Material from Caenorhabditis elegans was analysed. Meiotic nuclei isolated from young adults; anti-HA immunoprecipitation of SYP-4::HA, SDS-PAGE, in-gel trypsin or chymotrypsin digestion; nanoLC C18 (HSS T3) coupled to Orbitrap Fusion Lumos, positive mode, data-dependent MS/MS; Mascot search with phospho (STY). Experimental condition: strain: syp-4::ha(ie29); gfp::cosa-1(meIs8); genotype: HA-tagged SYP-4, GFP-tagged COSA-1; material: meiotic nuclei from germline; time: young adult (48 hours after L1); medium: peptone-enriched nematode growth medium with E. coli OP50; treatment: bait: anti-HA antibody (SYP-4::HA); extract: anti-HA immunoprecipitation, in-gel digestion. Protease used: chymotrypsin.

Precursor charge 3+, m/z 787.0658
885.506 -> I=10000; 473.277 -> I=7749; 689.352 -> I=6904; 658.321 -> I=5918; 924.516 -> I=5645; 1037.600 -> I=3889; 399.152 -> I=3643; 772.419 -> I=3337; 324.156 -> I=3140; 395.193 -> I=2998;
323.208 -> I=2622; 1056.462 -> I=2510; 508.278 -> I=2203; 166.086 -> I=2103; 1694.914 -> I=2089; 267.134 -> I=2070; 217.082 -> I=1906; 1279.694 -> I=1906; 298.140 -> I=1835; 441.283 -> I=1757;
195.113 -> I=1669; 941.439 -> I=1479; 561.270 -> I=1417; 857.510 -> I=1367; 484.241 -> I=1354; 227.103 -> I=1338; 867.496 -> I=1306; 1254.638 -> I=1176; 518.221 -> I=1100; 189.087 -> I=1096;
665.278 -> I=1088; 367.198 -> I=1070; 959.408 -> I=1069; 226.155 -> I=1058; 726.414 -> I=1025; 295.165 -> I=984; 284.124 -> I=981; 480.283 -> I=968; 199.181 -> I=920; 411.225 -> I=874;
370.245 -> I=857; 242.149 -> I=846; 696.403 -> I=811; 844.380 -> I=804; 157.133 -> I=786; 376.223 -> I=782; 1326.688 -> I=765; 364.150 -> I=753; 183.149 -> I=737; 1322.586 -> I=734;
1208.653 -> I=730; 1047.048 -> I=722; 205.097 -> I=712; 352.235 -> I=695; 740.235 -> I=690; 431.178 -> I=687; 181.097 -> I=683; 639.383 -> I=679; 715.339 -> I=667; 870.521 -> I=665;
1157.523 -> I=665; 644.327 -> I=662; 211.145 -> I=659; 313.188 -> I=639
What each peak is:
mz,ion
166.086,y1
267.134,y2
284.124,internal-PGE
313.188,internal-LQA
323.208,internal-PPK
352.235,b3-H2O
364.150,y3-H2O
370.245,b3
399.152,internal-DPGE
441.283,b4
484.241,internal-PTGLD
561.270,internal-PKGYD
639.383,b6
658.321,internal-PPKGYD
665.278,y6
696.403,b7
924.516,b9
1037.600,b10
1322.586,y12
1694.914,b16
Shortlist: {"KLQAPTGLDLPPKGYDPGEDTF": 0.90}
Mass error: +0.5 ppm
Cleavages seen: 9 of 21
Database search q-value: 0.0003
Source protein: Probable aconitate hydratase, mitochondrial (aco-2, P34455)
Neutral mass: 2358.176 Da